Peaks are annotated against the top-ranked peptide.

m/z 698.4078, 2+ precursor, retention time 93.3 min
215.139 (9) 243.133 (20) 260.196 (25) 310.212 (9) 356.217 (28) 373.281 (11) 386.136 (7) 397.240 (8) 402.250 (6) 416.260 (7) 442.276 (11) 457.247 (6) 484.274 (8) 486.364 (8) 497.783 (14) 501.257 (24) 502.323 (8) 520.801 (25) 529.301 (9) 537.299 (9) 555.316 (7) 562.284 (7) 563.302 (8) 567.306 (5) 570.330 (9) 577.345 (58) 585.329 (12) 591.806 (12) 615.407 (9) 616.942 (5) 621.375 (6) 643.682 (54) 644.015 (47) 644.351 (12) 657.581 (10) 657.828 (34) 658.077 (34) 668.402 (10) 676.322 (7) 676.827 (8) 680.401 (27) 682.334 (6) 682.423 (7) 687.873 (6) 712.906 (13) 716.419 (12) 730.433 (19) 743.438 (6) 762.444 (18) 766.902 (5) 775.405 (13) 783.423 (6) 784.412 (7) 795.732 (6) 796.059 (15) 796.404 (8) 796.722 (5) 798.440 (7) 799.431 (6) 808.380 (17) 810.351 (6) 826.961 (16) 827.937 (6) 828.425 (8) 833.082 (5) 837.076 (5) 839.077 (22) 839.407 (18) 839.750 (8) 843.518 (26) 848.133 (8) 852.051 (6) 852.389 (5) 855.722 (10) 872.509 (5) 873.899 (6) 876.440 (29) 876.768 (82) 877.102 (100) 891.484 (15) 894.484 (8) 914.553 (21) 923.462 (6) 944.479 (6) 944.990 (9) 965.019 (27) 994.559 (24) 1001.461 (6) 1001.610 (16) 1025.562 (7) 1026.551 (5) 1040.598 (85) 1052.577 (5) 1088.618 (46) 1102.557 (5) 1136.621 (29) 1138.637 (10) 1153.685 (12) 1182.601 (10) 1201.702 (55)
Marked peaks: 215.14: a2, 243.13: b2, 260.20: y2, 356.22: b3, 373.28: y3, 502.32: y4, 520.80: y10++, 577.35: y11++, 680.40: b7, 716.42: y6, 872.51: y8, 894.48: b9, 1040.60: y10, 1136.62: b11, 1153.69: y11
Matches:
  LELPAGVDVEIKL [0.99]
Modifications: none
Chemical formula: C64H110N14O20
Precursor error: -0.7 ppm
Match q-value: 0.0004

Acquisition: The protein sample was treated with trypsin for digestion. Spectra from LTQ Orbitrap Velos, fragmentation method CID.